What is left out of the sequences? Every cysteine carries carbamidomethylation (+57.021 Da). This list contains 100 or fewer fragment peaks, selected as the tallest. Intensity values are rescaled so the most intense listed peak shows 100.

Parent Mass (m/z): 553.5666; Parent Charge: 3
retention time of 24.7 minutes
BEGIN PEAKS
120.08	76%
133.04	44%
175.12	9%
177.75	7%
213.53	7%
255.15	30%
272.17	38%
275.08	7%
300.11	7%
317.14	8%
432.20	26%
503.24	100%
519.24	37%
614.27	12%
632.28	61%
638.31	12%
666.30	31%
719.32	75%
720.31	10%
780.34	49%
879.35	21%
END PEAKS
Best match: CRTTFNCSEACPR
Confidence in the match: 99%
Monoisotopic mass: 1657.6759 Da
Matched intensity: 96%
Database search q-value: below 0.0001
Precursor neutral mass: 1657.678 Da
Ions assigned: 120.08 immonium F, 133.04 a1, 175.12 y1, 255.15 y2-NH3, 272.17 y2, 275.08 int(NC), 300.11 b2-NH3, 317.14 b2, 432.20 y3, 503.24 y4, 519.24 b4, 614.27 y5-H2O, 632.28 y5, 638.31 a5, 666.30 b5, 719.32 y6, 780.34 b6, 879.35 y7

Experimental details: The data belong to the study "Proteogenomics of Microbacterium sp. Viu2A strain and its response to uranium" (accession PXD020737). The sample analysed here came from Microbacterium sp. Sample conditions: strain: Viu2A. Proteolysis was carried out with trypsin. Instrument = Q Exactive HF.